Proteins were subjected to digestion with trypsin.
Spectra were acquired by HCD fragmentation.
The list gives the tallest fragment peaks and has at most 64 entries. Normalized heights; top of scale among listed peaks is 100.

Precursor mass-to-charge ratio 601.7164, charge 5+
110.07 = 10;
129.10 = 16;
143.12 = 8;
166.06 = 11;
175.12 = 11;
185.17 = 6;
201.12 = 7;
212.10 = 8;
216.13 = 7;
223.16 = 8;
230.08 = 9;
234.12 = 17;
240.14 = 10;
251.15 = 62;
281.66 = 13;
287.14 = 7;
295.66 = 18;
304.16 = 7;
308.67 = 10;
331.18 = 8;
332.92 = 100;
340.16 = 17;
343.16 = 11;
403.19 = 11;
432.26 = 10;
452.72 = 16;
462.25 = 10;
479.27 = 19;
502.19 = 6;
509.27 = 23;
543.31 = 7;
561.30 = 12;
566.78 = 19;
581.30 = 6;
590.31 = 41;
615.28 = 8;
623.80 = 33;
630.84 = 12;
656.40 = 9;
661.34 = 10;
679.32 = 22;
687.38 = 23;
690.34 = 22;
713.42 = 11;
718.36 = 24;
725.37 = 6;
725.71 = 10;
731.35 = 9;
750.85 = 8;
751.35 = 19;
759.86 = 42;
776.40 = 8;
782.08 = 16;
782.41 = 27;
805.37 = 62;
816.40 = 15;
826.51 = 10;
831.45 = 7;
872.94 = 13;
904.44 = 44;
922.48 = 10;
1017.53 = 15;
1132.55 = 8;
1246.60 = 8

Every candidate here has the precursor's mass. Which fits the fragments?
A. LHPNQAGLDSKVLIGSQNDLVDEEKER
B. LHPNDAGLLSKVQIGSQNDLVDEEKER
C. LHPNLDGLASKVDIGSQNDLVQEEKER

A, sequence LHPNQAGLDSKVLIGSQNDLVDEEKER. Totals of matched b and y ions: 33 for A, 21 for B and 7 for C.

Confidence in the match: 99%
Fragment assignments: 110.07 = imm(H); 175.12 = y1; 212.10 = PN internal; 216.13 = SK internal; 223.16 = a2; 230.08 = ND internal; 251.15 = b2; 287.14 = b5-NH3^2; 295.66 = b5^2; 304.16 = y2; 331.18 = b6^2; 340.16 = PNQ internal; 343.16 = NDL internal; 403.19 = y6^2; 432.26 = y3; 452.72 = y7^2; 462.25 = b4; 509.27 = y8^2; 561.30 = y4; 566.78 = y9^2; 581.30 = b11^2; 590.31 = b5; 615.28 = y10-NH3^2; 623.80 = y10^2; 630.84 = b12^2; 661.34 = b6; 679.32 = y11-NH3^2; 687.38 = b13^2; 690.34 = y5; 718.36 = b7; 725.37 = y19^3; 725.71 = y19^3+i; 731.35 = y12^2; 750.85 = y13-H2O^2; 751.35 = y13-NH3^2; 759.86 = y13^2; 782.08 = y21^3; 782.41 = y21^3+i; 805.37 = y6; 816.40 = y14^2; 831.45 = b8; 872.94 = y15^2; 904.44 = y7; 922.48 = y16^2; 1017.53 = y8; 1132.55 = y9; 1246.60 = y10